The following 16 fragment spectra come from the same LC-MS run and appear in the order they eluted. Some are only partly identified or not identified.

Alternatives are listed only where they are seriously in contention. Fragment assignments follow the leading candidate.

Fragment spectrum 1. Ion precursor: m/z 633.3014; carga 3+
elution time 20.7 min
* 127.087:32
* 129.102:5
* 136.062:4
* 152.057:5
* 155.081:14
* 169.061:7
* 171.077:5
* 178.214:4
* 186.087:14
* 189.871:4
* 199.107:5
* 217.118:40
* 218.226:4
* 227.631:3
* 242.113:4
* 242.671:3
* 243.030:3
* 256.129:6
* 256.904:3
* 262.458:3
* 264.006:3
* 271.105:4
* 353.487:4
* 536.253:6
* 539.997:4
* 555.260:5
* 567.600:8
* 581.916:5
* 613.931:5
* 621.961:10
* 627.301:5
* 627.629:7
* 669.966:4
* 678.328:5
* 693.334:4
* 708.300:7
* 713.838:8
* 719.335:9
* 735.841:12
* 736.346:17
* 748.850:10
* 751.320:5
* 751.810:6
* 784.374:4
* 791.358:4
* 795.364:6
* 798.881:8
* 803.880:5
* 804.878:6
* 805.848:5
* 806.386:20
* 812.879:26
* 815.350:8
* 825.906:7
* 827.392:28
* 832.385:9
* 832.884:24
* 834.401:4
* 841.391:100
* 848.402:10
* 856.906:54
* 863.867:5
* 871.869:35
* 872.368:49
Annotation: -
Possible peptides: unidentified

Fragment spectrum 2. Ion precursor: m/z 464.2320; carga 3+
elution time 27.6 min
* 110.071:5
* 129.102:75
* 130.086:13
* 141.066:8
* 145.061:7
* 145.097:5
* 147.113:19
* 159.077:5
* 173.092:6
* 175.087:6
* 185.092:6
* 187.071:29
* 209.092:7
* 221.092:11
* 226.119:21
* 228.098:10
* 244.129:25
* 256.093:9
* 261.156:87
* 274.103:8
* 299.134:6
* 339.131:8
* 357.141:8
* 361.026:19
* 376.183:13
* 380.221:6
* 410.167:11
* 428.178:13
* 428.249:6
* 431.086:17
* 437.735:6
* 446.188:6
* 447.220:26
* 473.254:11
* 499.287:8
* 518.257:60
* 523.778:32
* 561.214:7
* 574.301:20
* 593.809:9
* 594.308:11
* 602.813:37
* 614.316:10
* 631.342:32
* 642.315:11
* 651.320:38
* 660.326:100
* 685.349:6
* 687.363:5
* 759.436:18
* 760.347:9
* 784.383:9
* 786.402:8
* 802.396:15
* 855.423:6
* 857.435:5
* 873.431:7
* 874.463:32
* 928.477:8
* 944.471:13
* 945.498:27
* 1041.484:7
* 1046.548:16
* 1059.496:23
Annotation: -
Possible peptides: unknown

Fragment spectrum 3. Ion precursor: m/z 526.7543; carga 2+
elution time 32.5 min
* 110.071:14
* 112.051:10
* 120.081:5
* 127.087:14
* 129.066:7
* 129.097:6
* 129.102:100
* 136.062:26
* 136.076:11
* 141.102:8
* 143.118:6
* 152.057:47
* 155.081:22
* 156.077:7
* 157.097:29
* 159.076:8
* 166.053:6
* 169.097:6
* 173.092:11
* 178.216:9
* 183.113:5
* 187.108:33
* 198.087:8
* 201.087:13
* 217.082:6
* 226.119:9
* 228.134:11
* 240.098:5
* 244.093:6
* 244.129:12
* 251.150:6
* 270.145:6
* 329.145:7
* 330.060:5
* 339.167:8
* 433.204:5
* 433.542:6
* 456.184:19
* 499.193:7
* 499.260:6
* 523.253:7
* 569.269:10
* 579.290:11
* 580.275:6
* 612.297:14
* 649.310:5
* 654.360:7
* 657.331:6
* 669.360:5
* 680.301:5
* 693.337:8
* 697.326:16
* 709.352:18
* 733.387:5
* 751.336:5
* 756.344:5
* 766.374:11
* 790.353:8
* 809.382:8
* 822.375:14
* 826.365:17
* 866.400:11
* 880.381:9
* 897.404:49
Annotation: -
Possible peptides: no peptide assigned

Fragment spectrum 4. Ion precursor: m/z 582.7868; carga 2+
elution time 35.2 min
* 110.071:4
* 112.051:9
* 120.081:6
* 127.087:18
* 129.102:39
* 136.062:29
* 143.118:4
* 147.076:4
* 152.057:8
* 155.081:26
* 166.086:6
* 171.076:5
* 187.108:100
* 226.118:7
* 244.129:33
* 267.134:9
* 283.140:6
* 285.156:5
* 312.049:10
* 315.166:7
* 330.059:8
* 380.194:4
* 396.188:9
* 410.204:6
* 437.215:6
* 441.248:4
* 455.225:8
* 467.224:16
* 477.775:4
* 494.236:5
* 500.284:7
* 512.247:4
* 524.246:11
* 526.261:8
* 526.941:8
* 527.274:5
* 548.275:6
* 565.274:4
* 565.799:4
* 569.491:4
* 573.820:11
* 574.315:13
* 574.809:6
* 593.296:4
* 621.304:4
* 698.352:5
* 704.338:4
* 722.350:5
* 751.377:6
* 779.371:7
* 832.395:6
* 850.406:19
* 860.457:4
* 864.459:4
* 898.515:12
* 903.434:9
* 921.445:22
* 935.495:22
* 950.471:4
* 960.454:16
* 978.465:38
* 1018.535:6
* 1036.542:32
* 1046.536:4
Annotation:
187.108,y2
244.129,y3
315.166,y4
155.081,b2
410.204,b5
722.350,b9
779.371,b10
850.406,b11
921.445,b12
978.465,b13
226.118,y3-H2O
704.338,b9-H2O
832.395,b11-H2O
903.434,b12-H2O
960.454,b13-H2O
127.087,a2
751.377,a10
950.471,a13
283.140,int. GPGA
Possible peptides:
- PGPASASGPGAAGPA (prob. 0.98)
Modified residues: none; Bonds covered: 7 of 14; Species: Homo sapiens

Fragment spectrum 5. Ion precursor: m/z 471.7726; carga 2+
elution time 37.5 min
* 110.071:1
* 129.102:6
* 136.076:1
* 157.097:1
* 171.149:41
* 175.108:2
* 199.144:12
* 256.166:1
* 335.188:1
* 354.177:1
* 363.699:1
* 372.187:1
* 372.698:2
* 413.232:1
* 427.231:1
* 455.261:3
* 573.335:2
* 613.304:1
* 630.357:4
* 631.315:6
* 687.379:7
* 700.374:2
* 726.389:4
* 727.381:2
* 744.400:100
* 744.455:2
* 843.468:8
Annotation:
573.335,y5
630.357,y6
687.379,y7
744.400,y8
843.468,y9
199.144,b2
256.166,b3
455.261,y4-NH3
335.188,y7-H2O 2+
726.389,y8-H2O
363.699,y8-H2O 2+
413.232,y9-H2O 2+
171.149,a2
129.102,int. VG-CO
157.097,int. VG
Possible peptides:
- VVGGGTPSRL (prob. 0.98)
Modified residues: none; Bonds covered: 5 of 9; Species: Homo sapiens

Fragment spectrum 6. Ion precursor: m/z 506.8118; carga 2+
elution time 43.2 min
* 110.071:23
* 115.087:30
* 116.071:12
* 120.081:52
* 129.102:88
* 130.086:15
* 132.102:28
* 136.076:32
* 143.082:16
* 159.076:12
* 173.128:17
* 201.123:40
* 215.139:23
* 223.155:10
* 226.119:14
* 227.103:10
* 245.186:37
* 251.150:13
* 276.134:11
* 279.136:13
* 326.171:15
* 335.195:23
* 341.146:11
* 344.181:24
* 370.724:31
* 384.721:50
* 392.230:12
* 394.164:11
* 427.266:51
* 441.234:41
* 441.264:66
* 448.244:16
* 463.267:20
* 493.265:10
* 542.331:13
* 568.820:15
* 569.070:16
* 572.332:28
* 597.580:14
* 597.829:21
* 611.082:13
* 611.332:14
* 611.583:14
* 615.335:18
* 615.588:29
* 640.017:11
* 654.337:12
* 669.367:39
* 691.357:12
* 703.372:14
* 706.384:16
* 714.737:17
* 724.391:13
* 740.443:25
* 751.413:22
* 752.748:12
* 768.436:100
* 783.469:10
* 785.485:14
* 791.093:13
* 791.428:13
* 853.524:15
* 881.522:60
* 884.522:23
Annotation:
132.102,y1
245.186,y2
783.469,y7
884.522,y8
669.367,b6
768.436,b7
384.721,b7 2+
881.522,b8
441.264,b8 2+
751.413,b7-NH3
740.443,a7
853.524,a8
Possible peptides:
- KTRPGEVLI (prob. 0.85)
- something else (prob. 0.15)
Modified residues: none; Bonds covered: 5 of 8

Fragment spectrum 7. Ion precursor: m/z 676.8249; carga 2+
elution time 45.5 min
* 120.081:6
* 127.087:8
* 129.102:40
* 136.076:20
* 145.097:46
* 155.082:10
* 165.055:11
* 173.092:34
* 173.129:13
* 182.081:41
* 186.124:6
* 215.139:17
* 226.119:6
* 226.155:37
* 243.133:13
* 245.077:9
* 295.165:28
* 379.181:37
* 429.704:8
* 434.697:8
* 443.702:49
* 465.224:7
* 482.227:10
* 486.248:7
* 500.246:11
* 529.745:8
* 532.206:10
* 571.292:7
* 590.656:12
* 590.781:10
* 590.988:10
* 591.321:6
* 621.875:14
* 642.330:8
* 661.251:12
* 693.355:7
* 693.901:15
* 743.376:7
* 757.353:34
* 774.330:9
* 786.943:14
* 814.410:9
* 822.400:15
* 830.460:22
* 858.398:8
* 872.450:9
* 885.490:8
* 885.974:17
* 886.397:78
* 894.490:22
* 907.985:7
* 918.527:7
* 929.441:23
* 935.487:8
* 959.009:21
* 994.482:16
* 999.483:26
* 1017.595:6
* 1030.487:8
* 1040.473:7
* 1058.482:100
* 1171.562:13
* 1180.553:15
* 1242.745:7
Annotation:
182.081,y1
295.165,y2
1180.553,y10
590.781,y10 2+
173.092,b2
743.376,b7
814.410,b8
929.441,b9
465.224,b9 2+
1058.482,b10
529.745,b10 2+
1171.562,b11
155.082,b2-H2O
994.482,b10-CH4SO
1040.473,b10-H2O
145.097,a2
1030.487,a10
532.206,int. PTM(ox)AD
571.292,int. PKPTM(ox)
642.330,int. PKPTM(ox)A
661.251,int. PTM(ox)ADE
136.076,immonium Y
Possible peptides:
- TAPKPTM(ox)ADELY (prob. 0.95)
Modified residues: oxidation on M7; Bonds covered: 6 of 11; Species: Homo sapiens

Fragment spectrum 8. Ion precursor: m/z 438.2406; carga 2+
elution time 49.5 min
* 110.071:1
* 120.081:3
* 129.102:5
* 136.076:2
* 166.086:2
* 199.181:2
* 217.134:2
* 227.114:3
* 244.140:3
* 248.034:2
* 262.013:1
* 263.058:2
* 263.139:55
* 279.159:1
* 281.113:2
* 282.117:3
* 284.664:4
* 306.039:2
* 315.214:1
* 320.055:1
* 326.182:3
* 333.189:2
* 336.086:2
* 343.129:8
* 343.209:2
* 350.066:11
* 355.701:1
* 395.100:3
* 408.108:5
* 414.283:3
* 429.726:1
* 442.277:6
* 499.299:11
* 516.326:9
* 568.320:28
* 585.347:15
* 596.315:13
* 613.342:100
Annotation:
166.086,y1
263.139,y2
244.140,b2
343.209,b3
442.277,b4
499.299,b5
613.342,b6
355.701,b7 2+
227.114,b2-NH3
326.182,b3-NH3
596.315,b6-NH3
315.214,a3
414.283,a4
585.347,a6
429.726,p-NH3 2+
120.081,immonium F
Possible peptides:
- SRVVGNPF (prob. 0.95)
Modified residues: none; Bonds covered: 6 of 7; Species: Homo sapiens

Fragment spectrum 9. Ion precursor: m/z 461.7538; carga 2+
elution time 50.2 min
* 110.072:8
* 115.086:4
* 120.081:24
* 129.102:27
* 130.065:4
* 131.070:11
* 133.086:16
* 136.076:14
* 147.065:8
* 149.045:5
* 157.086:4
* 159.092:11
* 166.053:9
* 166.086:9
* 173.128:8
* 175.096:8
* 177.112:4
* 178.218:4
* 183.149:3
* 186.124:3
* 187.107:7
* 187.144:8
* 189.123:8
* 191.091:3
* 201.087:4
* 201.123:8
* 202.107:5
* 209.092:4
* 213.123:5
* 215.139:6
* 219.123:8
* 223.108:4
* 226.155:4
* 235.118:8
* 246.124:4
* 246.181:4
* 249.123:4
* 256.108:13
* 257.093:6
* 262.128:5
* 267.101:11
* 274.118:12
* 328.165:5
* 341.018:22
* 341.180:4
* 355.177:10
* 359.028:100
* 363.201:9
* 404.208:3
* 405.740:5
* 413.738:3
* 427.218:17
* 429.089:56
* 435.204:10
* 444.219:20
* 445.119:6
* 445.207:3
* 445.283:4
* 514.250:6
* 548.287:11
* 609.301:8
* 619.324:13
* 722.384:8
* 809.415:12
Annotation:
166.086,y1
223.108,y2
609.301,y6
722.384,y7
809.415,y8
201.123,b2
173.128,a2
120.081,immonium F
Possible peptides:
- LSLKNGSGF (prob. 0.85)
- something else (prob. 0.15)
Modified residues: none; Bonds covered: 5 of 8; Species: Homo sapiens

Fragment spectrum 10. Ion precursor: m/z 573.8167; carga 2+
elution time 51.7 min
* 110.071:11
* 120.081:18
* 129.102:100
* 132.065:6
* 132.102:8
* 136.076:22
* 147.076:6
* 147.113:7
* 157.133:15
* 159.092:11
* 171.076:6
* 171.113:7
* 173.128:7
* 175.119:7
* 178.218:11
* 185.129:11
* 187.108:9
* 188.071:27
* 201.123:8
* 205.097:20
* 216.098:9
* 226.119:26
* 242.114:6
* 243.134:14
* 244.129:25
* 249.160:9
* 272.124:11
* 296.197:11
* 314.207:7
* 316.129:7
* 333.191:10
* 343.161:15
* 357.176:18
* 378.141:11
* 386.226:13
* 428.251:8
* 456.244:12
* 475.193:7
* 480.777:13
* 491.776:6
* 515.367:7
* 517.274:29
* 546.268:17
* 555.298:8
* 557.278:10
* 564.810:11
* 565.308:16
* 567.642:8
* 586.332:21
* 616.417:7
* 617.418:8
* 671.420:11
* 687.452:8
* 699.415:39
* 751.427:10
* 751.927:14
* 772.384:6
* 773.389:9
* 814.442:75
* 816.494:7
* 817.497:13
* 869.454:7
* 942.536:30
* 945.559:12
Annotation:
205.097,y1
333.191,y2
586.332,b6
699.415,b7
814.442,b8
942.536,b9
671.420,a7
564.810,p-H2O 2+
565.308,p-NH3 2+
296.197,int. SII-H2O
314.207,int. SII
159.092,immonium W
Possible peptides:
- SARASIIDKW (prob. 0.90)
Modified residues: none; Bonds covered: 4 of 9; Species: Homo sapiens

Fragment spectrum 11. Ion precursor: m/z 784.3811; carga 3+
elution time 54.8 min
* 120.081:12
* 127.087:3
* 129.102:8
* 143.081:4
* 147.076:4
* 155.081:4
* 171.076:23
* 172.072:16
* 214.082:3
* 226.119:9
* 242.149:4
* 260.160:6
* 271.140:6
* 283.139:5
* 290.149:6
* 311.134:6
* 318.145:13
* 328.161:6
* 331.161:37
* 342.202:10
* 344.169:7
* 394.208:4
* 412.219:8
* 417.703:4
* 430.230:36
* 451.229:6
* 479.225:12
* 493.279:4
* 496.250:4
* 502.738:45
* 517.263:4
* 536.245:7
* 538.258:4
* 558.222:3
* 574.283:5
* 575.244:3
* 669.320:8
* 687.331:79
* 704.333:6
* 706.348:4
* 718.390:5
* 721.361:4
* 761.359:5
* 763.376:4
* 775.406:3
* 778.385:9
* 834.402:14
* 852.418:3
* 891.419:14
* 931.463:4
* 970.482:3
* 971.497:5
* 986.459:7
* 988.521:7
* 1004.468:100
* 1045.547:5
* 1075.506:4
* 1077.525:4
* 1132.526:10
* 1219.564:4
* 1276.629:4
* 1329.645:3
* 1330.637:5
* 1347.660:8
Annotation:
517.263,y5
1219.564,y11
1276.629,y12
1347.660,y13
1004.468,b8
502.738,b8 2+
1075.506,b9
538.258,b9 2+
1132.526,b10
852.418,b15 2+
1329.645,y13-H2O
1330.637,y13-NH3
986.459,b8-H2O
778.385,p-H2O 3+
120.081,immonium F
Possible peptides:
- EVYNFTLHAGDELTLMGQAEI (prob. 0.55)
- something else (prob. 0.45)

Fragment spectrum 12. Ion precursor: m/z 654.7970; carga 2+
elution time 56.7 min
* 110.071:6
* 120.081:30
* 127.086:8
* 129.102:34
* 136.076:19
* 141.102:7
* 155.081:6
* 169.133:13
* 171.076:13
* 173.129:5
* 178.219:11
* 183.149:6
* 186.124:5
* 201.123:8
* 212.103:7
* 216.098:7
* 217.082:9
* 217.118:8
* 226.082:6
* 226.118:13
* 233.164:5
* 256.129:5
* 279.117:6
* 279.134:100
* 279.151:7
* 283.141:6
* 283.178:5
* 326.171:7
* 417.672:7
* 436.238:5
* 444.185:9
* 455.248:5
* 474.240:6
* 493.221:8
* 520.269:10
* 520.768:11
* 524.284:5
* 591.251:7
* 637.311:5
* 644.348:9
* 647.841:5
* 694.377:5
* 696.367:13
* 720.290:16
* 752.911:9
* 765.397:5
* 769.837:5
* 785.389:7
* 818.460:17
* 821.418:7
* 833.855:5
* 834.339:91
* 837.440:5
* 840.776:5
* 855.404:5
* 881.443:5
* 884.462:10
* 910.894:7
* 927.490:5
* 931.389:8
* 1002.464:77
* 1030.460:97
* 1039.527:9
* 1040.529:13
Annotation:
279.134,y2
444.185,b4
591.251,b5
720.290,b6
834.339,b7
417.672,b7 2+
931.389,b8
1030.460,b9
1002.464,a9
212.103,int. NP
120.081,immonium F
136.076,immonium Y
Possible peptides:
- RDGDFENPVPY (prob. 0.95)
Modified residues: none; Bonds covered: 6 of 10; Species: Homo sapiens

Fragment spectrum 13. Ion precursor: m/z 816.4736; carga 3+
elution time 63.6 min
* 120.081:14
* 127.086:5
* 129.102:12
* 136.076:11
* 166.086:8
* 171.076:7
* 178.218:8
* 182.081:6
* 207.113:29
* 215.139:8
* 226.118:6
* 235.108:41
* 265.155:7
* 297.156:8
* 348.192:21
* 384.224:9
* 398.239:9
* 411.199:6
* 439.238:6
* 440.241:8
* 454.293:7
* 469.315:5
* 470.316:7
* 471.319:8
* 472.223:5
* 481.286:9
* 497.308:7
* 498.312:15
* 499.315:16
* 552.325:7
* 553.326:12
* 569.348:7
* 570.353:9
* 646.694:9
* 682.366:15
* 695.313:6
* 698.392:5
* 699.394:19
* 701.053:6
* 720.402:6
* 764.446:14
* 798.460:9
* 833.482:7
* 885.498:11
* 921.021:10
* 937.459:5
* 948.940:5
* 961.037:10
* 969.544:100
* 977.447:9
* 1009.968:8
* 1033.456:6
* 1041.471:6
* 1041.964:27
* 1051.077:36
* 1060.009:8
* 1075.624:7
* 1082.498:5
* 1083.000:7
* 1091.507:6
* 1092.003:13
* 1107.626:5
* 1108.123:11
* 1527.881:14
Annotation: -
Possible peptides: unassigned
Part of the spectrum fits: SFIYPAQNPELLNKLSQRKTT [z=3] - b2 235.108, b3 348.192, y6 720.402, y7 833.482, y9 1075.624, y13 1527.881

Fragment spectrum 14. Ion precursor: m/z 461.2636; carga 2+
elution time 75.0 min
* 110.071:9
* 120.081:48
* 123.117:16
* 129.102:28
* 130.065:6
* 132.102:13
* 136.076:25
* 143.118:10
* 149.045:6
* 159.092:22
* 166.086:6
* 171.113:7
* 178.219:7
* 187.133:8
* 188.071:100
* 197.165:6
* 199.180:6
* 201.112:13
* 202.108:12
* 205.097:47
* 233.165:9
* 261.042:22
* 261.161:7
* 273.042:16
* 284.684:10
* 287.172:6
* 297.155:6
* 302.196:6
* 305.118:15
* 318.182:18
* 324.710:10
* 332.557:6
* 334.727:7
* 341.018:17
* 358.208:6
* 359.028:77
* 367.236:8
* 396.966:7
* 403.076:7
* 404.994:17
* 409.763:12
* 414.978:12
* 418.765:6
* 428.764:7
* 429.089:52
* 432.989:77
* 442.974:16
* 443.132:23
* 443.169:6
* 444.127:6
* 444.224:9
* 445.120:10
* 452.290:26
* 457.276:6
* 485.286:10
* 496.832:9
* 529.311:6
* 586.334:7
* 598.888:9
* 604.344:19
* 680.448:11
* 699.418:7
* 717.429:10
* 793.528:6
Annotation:
205.097,y1
318.182,y2
287.172,b3
358.208,b4
457.276,b5
604.344,b6
717.429,b7
586.334,b6-H2O
699.418,b7-H2O
120.081,immonium F
159.092,immonium W
Possible peptides:
- ASKAVFLW (prob. 0.90)
Modified residues: none; Bonds covered: 5 of 7; Species: Homo sapiens

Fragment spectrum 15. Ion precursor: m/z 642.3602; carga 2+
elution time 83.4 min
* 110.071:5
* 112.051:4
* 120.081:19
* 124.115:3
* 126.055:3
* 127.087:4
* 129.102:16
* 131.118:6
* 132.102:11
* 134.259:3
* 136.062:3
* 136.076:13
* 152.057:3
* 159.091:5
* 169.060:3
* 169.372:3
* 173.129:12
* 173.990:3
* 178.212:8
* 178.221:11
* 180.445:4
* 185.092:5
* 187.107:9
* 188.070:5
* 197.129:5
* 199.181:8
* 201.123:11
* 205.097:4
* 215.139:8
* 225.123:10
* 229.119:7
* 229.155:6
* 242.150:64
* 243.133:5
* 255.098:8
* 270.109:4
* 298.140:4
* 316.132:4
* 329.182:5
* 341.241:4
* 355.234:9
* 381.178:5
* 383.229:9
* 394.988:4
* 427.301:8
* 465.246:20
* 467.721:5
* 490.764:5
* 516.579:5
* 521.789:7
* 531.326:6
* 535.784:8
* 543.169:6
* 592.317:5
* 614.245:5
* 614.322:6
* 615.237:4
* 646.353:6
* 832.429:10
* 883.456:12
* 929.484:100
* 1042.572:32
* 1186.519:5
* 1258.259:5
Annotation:
132.102,y1
531.326,y5
646.353,y6
832.429,y7
929.484,y8
465.246,y8 2+
1042.572,y9
521.789,y9 2+
242.150,b2
355.234,b3
225.123,b2-NH3
187.107,int. SV
159.091,immonium W
Possible peptides:
- IQLPWDSVGRL (prob. 0.98)
Modified residues: none; Bonds covered: 6 of 10; Species: Homo sapiens

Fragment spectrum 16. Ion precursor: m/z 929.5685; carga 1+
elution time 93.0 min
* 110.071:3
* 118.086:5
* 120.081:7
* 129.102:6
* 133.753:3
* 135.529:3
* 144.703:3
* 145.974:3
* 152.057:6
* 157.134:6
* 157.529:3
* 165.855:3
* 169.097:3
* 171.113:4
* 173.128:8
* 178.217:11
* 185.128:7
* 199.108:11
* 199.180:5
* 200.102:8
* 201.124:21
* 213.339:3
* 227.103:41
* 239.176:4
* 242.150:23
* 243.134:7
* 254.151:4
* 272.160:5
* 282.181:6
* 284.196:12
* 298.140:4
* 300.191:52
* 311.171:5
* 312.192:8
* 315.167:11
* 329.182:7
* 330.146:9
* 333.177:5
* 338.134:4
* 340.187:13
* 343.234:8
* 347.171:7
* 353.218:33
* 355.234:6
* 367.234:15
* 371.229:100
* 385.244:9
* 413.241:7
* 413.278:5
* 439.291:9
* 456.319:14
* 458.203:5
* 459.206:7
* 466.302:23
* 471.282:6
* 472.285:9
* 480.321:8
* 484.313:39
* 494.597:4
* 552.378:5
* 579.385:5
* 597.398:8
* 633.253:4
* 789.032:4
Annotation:
118.086,y1
333.177,y3
201.124,b2
300.191,b3
371.229,b4
484.313,b5
597.398,b6
315.167,y3-H2O
353.218,b4-H2O
466.302,b5-H2O
579.385,b6-H2O
173.128,a2
343.234,a4
456.319,a5
157.134,int. AI-CO
171.113,int. VA
185.128,int. AI
242.150,int. LQ
284.196,int. LVA
311.171,int. LQS-H2O
329.182,int. LQS
355.234,int. ILQ
Possible peptides:
- SLVAILQSV (prob. 0.90)
Modified residues: none; Bonds covered: 6 of 8; Species: Homo sapiens

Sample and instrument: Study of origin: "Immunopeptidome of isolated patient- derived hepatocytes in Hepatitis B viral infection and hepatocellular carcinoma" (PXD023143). The sample was prepared from Homo sapiens. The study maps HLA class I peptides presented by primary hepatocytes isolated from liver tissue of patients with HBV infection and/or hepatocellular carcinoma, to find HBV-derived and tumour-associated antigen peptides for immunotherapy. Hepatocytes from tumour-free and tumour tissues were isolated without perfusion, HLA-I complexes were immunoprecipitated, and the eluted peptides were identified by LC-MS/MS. Sample conditions: extract: HLA-I bound peptides (immunoprecipitation). Sample preparation did not include digestion with a protease. Peptides were fragmented with HCD and the spectra were recorded on Orbitrap Fusion Lumos.